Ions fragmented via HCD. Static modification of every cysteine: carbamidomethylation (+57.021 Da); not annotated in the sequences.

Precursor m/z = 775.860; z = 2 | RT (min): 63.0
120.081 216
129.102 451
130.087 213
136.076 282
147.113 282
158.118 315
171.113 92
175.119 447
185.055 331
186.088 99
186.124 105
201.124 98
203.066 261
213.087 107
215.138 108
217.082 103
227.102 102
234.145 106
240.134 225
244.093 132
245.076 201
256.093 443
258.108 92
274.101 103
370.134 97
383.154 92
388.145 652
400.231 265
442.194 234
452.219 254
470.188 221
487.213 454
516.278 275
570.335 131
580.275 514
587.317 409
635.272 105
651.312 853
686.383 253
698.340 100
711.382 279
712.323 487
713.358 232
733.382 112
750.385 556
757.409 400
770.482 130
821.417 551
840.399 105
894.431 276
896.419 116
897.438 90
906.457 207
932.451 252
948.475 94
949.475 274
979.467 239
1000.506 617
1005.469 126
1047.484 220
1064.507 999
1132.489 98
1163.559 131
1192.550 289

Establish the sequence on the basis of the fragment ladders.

Precursor: m/z 775.860; charge: 2+; neutral mass: 1549.705 Da.

Take water plus a proton (19.018) as the start and read the y series from the C-terminus:
y1 147.113: +128.095 = K
y2 234.145: +87.032 = S
y4 452.219: +218.074 = a mass that would fit A + M(+15.99), or M + S
y ion 580.275: +128.056 = a mass that would fit Q, or A + G
y ion 651.312: +71.037 = A
y ion 750.385: +99.073 = V
y ion 821.417: +71.032 = A
y ion 949.475: +128.058 = Q
y ion 1064.507: +115.032 = D
What is left from the last y ion to MH+: 486.21 = residues left unassigned

The b ions, taken from the N-terminus, build up from a proton (1.007):
b2 203.066: +202.059 = a mass that would fit A + M, or D + S
b3 274.101: +71.035 = A
b4 388.145: +114.044 = N
b5 487.213: +99.068 = V

Partial sequence: (202.059 Da)ANVDQAVA(128.056 Da)(218.074 Da)SK.

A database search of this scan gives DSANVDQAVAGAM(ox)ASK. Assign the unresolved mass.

202.059 Da is DS, whose residues add up to 202.059.
128.056 Da is GA, whose residues add up to 128.059.
218.074 Da is M(ox)A, whose residues add up to 218.073.
Total: 1549.704 Da calculated, 1549.705 Da from the precursor.

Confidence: high
Peak annotations:
129.102 y1-H2O
130.087 y1-NH3
147.113 y1
171.113 internal-AV
185.055 b2-H2O
186.088 internal-AN
203.066 b2
234.145 y2
244.093 internal-DQ
256.093 b3-H2O
274.101 b3
370.134 b4-H2O
388.145 b4
452.219 y4
470.188 b5-NH3
487.213 b5
516.278 y6-CH4SO
580.275 y6
587.317 y7-CH4SO
651.312 y7
686.383 y8-CH4SO
750.385 y8
821.417 y9
932.451 y10-NH3
949.475 y10
1000.506 y11-CH4SO
1047.484 y11-NH3
1064.507 y11